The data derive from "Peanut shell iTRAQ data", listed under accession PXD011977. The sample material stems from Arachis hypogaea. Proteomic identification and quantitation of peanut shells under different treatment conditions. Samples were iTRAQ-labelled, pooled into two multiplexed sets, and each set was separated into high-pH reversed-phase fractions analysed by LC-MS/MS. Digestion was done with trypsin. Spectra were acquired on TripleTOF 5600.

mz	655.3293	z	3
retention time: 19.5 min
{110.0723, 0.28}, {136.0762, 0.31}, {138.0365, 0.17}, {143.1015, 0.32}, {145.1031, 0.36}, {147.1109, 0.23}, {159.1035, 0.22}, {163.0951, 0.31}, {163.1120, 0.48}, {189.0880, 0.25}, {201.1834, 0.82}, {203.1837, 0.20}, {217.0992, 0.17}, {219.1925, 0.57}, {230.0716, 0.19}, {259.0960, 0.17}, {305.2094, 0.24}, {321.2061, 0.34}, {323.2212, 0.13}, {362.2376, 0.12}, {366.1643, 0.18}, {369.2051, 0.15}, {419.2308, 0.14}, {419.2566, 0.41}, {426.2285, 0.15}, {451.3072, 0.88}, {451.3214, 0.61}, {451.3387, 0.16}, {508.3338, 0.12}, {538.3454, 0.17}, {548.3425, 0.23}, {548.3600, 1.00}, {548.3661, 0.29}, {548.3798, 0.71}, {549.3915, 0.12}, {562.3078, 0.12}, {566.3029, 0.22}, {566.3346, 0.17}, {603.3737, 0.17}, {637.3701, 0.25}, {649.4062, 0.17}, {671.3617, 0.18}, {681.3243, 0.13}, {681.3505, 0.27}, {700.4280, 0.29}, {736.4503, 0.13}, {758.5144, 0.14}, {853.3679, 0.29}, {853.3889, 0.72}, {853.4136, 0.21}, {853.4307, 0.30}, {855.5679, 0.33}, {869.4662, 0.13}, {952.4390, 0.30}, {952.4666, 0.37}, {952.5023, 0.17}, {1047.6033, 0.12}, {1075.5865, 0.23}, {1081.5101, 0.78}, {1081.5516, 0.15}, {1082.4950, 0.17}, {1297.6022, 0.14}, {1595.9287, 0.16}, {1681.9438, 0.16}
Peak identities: 451.3214: y1 +K(+304.21); 548.3661: y2 +P; 649.4062: y3 +T; 736.4503: y4 +S; 681.3505: b3 +(+304.21)-DFN; 853.3889: b5 +GD; 952.4666: b6 +V; 1081.5101: b7 +E; 1297.6022: b9-H2O
Candidates:
  (+304.21)-DFNGDVEFSTPK(+304.21): 99%
Chemical formula: C74[13C]14H134N20[15N]2O28 | Matched intensity: 19% | Cleavages seen: 8 of 11 | Source protein: B3 domain-containing protein (Ahy_B06g086045, A0A444YWI1) | Residues: 439-450 | Organism: Arachis hypogaea | Order not shown by the fragments: D1-N3, G4-D5